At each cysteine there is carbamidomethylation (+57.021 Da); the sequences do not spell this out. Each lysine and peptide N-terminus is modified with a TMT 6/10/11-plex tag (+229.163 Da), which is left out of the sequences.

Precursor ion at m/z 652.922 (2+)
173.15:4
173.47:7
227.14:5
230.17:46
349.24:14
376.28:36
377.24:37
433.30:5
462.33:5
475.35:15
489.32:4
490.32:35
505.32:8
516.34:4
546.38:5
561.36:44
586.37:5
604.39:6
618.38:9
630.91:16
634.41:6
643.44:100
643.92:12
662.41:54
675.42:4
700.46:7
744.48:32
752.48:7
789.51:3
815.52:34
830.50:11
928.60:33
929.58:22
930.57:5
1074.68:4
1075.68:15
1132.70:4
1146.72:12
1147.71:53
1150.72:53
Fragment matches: 376.28 is y1 | 475.35 is y2 | 546.38 is y3 | 643.44 is y4 | 744.48 is y5 | 815.52 is y6 | 928.60 is y7 | 377.24 is b1 | 490.32 is b2 | 561.36 is b3 | 662.41 is b4 | 830.50 is b6 | 349.24 is a1 | 462.33 is a2 | 634.41 is a4 | 643.92 is prec-H2O++ | 230.17 is whole tag
Leading candidate: FLATPAVK
Probability correct: 99%
Chemical formula: C57[13C]8H107N11[15N]2O14; Intensity explained: 67%; Backbone bonds with an ion: 7 of 7; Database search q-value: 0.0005; Source protein: EGF-like domain-containing protein (CHLRE_15g635950v5, A0A2K3CWF9); Position in protein: 308-315; Taxon: Chlamydomonas reinhardtii; Measured neutral mass: 1303.829 Da

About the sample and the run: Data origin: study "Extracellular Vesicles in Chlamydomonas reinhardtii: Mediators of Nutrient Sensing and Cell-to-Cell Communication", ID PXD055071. Sample origin: Chlamydomonas reinhardtii. The sample: material: extracellular vesicles from culture medium. Cleavage enzyme: trypsin. Recorded with HCD fragmentation (instrument: Orbitrap Fusion).